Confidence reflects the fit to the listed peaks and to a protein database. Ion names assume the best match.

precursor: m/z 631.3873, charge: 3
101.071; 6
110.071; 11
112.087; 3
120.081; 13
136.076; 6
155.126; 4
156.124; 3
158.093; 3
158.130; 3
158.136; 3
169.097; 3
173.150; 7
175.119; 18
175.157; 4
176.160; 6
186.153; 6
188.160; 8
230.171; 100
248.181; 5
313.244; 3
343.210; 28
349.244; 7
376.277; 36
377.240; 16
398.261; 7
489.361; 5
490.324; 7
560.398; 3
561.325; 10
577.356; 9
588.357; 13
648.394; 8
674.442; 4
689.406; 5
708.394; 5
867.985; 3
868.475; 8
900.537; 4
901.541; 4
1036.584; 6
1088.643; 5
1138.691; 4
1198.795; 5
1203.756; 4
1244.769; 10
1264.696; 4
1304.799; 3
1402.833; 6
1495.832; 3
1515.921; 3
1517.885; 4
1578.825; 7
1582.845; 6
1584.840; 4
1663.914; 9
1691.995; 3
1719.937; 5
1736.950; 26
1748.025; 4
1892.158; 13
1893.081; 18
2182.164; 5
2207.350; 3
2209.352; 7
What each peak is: y1 at 376.277, y3 at 588.357, y4 at 689.406, y7 at 1244.769, y9 at 1402.833, y10 at 1515.921, b1 at 377.240, b2 at 490.324, b3 at 577.356, b4 at 648.394, b7 at 1203.756, b8 at 1304.799, a1 at 349.244, prec at 1892.158, immonium F at 120.081, intact tag at 230.171
Candidate: (+229.16)-FISAPTK(+229.16)TPDK(+229.16)
Certainty: almost certain
Mods: a TMT 6/10/11-plex tag on the N-terminus, a TMT 6/10/11-plex tag on K7 and a TMT 6/10/11-plex tag on K11
Monoisotopic mass: 1891.1387 Da
Organism: Homo sapiens
Measured neutral mass: 1891.140 Da

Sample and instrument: The analysed material came from Homo sapiens. The sample: strain: iPSC line with NKX2-1 GFP and SFTPC tdTomato reporters; material: iPSC-derived alveolar epithelial type 2 cells; genotype: doxycycline-inducible KRAS G12D in AAVS1; extract: whole proteome; tmt mix: doxycycline vs vehicle. Digestion enzyme: trypsin. Instrument = Q Exactive HF-X. The software merged each recognised isotope cluster into one peak at charge 1.